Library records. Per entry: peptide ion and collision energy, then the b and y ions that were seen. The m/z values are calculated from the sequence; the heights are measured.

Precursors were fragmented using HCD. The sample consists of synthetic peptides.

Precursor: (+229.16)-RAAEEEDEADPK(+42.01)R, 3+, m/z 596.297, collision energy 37
175.119   200 <y1>
193.639   10 <b1^2>
221.642   30 <y3^2>
264.676   20 <b3^2>
329.198   90 <b4^2>
345.224   20 <y2>
386.271   10 <b1>
393.719   110 <b5^2>
442.277   999 <y3>
458.240   110 <b6^2>
515.754   549 <b7^2>
557.304   60 <y4>
580.275   210 <b8^2>
615.794   90 <b9^2>
628.341   100 <y5>
657.388   20 <b4>
673.307   659 <b10^2>
757.384   60 <y6>
786.431   20 <b5>
872.411   50 <y7>
915.473   20 <b6>
1001.453   20 <y8>
1030.500   30 <b7>
1159.543   20 <b8>

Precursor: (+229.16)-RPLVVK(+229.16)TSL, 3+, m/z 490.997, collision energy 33
132.102   349 <y1>
193.639   534 <b1^2>
219.134   767 <y2>
242.166   70 <b2^2>
298.708   325 <b3^2>
320.182   325 <y3>
348.242   534 <b4^2>
386.271   627 <b1>
397.776   511 <b5^2>
576.405   860 <b6^2>
596.408   116 <b3>
626.929   302 <b7^2>
670.445   139 <b8^2>
677.440   999 <y4>
695.477   116 <b4>
776.508   813 <y5>
794.545   116 <b5>
875.576   186 <y6>
1085.713   139 <y8>

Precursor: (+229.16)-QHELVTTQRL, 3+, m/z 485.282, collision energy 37
248.147   390 <b2^2>
288.203   20 <y2>
312.669   999 <b3^2>
358.229   330 <b1>
369.211   220 <b4^2>
416.262   50 <y3>
418.745   10 <b5^2>
495.288   430 <b2>
517.309   130 <y4>
618.357   390 <y5>
624.330   220 <b3>
717.425   250 <y6>
737.414   40 <b4>
830.509   90 <y7>
959.552   20 <y8>